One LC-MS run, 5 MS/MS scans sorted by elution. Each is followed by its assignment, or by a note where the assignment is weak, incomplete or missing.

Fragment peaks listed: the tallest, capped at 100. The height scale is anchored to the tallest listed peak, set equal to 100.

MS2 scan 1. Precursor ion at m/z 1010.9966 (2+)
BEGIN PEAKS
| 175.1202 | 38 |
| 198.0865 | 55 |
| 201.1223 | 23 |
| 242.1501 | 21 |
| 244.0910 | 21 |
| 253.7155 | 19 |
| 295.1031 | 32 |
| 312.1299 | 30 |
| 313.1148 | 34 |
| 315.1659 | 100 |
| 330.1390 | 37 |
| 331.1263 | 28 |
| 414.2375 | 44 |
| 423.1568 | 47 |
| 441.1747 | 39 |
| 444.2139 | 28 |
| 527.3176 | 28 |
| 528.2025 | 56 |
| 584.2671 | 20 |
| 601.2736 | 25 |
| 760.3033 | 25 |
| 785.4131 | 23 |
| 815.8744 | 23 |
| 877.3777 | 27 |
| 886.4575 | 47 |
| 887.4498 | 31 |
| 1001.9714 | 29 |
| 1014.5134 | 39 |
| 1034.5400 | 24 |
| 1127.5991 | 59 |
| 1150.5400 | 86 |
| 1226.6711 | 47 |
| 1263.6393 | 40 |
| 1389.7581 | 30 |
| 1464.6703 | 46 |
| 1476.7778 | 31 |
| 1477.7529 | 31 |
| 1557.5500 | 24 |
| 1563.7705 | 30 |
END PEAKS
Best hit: QGGSQSSYVLQTEELVAN(-nh3)K, 75%; else something unlisted, 25%
Annotation:
315.1659 → y3
414.2375 → y4
527.3176 → y5
785.4131 → y7
886.4575 → y8
1014.5134 → y9
1127.5991 → y10
1226.6711 → y11
1476.7778 → y13
1563.7705 → y14
330.1390 → b4
312.1299 → b4-H2O
313.1148 → b4-NH3
441.1747 → b5-NH3
528.2025 → b6-NH3
877.3777 → b9-NH3
1001.9714 → precursor-H2O²⁺
242.1501 → internal LQ

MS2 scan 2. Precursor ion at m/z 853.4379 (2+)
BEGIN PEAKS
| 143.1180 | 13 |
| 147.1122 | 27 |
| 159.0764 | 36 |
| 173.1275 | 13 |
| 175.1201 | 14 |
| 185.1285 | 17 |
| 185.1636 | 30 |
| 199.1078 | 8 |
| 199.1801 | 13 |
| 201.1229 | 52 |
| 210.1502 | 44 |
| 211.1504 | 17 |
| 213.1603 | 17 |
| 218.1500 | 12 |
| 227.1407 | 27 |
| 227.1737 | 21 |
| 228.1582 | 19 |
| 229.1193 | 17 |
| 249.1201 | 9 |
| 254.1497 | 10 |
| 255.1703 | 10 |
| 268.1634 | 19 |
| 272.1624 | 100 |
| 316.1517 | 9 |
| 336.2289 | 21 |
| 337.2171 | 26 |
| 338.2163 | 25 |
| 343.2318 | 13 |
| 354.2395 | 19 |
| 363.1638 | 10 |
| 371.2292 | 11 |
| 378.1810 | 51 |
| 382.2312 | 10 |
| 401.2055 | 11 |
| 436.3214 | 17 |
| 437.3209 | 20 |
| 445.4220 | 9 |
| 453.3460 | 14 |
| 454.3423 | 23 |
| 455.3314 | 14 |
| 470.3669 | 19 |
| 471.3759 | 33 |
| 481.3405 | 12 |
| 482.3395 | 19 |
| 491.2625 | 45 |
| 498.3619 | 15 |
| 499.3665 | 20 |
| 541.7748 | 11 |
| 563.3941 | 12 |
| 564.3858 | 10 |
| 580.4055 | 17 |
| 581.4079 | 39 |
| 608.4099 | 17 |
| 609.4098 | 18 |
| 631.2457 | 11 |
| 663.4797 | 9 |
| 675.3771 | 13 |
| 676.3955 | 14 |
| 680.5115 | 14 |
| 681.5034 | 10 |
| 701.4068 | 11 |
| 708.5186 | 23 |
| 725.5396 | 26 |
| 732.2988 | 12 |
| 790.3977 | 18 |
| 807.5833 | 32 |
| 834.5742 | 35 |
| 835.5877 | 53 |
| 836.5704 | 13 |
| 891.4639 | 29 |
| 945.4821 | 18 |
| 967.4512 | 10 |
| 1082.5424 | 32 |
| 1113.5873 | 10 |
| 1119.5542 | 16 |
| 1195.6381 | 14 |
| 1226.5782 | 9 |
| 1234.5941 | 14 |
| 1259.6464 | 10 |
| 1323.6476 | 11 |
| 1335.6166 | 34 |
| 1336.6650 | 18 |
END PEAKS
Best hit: SALVTDDLTDAIIC(cam)AK, 99%
Annotation:
147.1122 → y1
218.1500 → y2
378.1810 → y3
491.2625 → y4
675.3771 → y6
790.3977 → y7
891.4639 → y8
1119.5542 → y10
1234.5941 → y11
159.0764 → b2
272.1624 → b3
371.2292 → b4
201.1229 → y2-NH3
254.1497 → b3-H2O
343.2318 → a4
316.1517 → internal VTD
401.2055 → internal LTDA

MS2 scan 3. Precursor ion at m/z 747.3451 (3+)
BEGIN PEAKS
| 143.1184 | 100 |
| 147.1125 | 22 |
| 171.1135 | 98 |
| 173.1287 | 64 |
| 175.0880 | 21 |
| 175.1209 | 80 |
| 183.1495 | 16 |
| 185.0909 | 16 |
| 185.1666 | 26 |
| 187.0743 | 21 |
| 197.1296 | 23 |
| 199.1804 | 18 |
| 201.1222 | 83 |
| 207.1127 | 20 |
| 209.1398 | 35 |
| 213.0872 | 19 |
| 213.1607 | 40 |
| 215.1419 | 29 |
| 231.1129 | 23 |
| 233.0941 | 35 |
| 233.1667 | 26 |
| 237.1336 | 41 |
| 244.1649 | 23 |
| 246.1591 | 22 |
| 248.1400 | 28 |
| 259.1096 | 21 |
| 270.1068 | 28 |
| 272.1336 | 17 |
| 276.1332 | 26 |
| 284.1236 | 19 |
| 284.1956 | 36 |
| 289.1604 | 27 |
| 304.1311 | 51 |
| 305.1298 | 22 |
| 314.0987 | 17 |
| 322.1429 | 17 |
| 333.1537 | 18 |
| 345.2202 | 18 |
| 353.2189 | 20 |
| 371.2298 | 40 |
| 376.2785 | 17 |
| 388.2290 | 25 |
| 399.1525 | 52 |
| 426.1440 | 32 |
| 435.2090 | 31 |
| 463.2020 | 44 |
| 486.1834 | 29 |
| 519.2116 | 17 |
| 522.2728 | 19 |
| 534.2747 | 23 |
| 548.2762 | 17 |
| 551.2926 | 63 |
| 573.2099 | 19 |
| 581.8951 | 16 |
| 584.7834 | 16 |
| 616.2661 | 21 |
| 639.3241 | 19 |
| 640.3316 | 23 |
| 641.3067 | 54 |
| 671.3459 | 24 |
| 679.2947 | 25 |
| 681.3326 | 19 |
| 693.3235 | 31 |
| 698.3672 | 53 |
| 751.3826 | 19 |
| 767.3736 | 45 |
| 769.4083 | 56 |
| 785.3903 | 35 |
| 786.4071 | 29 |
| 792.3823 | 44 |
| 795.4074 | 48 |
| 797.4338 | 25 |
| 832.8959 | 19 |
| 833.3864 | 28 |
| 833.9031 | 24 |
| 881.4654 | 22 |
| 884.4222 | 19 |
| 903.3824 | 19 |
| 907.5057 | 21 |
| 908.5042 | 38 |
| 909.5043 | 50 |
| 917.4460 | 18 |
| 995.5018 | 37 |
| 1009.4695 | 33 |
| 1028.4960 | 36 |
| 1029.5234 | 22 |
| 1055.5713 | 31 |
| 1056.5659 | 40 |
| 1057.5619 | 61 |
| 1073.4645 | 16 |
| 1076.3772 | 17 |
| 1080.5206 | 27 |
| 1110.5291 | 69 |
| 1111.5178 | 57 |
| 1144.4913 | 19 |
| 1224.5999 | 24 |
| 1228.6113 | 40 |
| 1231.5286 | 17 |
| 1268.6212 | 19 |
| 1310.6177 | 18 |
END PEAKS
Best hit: no confident match

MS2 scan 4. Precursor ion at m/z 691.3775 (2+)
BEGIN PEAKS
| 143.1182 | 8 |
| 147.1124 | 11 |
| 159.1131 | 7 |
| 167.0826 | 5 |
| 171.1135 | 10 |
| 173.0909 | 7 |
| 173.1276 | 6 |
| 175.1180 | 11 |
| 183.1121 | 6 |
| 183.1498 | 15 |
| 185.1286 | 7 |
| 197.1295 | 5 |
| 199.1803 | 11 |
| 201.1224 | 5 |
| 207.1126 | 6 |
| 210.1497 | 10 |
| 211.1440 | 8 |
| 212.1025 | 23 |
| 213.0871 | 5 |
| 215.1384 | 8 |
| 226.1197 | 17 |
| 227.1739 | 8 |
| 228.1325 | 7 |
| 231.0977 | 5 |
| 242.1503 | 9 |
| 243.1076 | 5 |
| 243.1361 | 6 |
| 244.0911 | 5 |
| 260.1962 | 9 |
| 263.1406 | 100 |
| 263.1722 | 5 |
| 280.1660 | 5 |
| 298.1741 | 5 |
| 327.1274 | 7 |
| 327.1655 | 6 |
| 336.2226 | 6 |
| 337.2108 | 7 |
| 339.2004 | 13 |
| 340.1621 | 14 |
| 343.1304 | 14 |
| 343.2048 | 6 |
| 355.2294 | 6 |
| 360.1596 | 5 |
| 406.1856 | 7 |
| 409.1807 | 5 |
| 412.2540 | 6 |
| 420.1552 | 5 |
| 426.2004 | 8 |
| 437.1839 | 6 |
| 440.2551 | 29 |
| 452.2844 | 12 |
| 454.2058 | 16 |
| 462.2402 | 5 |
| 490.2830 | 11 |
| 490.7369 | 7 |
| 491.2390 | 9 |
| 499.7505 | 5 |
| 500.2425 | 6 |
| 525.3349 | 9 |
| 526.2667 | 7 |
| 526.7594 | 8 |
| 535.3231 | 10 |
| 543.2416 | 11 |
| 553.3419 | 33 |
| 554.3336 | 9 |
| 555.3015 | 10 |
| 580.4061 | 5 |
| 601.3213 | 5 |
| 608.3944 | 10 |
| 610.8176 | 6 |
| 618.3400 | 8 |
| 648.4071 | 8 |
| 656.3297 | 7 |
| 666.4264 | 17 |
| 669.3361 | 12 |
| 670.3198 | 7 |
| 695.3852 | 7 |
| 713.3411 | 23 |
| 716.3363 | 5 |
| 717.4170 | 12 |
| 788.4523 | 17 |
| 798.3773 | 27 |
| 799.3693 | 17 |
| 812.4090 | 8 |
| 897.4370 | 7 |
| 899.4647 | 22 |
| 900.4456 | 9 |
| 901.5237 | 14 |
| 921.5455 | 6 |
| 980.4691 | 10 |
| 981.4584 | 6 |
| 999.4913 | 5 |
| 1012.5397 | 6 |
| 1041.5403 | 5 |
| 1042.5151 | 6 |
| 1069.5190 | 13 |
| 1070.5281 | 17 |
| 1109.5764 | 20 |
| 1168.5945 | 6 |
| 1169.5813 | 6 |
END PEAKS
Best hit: TPQLIIPNQNPF, 70%; else something unlisted, 30%
Annotation:
263.1406 → y2
716.3363 → y6
327.1655 → b3
440.2551 → b4
553.3419 → b5
666.4264 → b6
360.1596 → y3-NH3
812.4090 → y7-NH3
535.3231 → b5-H2O
648.4071 → b6-H2O
171.1135 → a2
340.1621 → internal PNQ
454.2058 → internal PNQN

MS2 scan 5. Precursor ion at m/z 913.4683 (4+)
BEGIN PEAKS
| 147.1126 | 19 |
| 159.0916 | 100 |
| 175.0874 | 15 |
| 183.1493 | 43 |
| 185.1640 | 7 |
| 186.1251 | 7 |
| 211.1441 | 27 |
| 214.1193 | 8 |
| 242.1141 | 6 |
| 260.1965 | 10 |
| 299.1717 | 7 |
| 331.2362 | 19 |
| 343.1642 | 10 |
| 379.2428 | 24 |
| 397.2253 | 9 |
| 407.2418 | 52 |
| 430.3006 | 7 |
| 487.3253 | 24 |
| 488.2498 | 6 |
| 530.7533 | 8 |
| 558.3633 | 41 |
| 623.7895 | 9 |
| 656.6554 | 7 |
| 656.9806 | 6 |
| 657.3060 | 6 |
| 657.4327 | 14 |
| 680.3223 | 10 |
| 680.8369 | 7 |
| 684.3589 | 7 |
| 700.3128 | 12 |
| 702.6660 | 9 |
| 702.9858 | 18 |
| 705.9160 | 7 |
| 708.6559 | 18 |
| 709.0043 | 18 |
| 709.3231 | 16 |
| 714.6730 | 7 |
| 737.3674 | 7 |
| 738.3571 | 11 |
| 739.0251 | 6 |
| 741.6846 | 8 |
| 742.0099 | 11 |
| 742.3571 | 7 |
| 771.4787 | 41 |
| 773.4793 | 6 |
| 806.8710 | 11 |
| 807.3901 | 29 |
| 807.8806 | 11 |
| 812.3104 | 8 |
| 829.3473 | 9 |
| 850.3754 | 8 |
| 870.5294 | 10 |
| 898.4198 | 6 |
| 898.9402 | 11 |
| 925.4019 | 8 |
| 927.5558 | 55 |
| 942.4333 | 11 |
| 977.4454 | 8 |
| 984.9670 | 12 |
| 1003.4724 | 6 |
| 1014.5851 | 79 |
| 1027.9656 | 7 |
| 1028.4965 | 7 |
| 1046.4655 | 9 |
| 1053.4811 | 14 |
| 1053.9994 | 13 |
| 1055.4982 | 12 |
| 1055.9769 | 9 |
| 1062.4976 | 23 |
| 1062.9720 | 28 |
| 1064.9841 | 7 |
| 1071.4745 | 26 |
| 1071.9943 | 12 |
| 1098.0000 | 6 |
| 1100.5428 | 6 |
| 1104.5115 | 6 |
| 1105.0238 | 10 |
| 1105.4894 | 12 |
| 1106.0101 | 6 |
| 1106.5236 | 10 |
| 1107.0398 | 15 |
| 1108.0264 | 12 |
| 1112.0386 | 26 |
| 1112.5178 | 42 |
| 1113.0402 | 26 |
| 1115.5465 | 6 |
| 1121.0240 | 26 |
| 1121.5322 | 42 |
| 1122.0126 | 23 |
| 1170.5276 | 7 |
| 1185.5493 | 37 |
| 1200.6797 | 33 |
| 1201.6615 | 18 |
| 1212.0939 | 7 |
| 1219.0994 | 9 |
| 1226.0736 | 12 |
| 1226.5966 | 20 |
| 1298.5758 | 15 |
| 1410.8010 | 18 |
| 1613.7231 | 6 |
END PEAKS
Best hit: LGVHPTSC(pam)HGWIIGEHGDSSVPLWSGVNVAGVALK, 70%; else something unlisted, 30%
Annotation:
147.1126 → y1
260.1965 → y2
331.2362 → y3
430.3006 → y4
487.3253 → y5
558.3633 → y6
657.4327 → y7
771.4787 → y8
870.5294 → y9
927.5558 → y10
1014.5851 → y11
1200.6797 → y12
1410.8010 → y14
705.9160 → y14²⁺
407.2418 → b4
1003.4724 → b9
530.7533 → b10²⁺
623.7895 → b11²⁺
680.3223 → b12²⁺
656.6554 → b18³⁺
1027.9656 → b19²⁺
1071.4745 → b20²⁺
714.6730 → b20³⁺
1121.0240 → b21²⁺
1226.0736 → b23²⁺
1055.4982 → b30³⁺
1062.4976 → b20-H2O²⁺
1112.0386 → b21-H2O²⁺
379.2428 → a4
183.1493 → internal PL-CO
186.1251 → internal VN-CO
211.1441 → internal PL
214.1193 → internal VN
299.1717 → internal AGVA
397.2253 → internal PLW
159.0916 → immonium W
1121.5322 → b21²⁺ 13C

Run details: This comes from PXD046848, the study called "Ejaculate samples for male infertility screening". Species sampled: Homo sapiens. The study compares the proteome of whole ejaculate with the proteomes of seminal plasma and spermatozoa separated from the same ejaculate. The aim is to judge whether ejaculate can serve as a simple specimen for protein markers of male fertility. Semen came from three healthy normozoospermic fertile donors; each fraction was measured by label-free shotgun proteomics with technical replicate injections. Peptides were generated by digestion with trypsin. Source instrument: Q Exactive HF.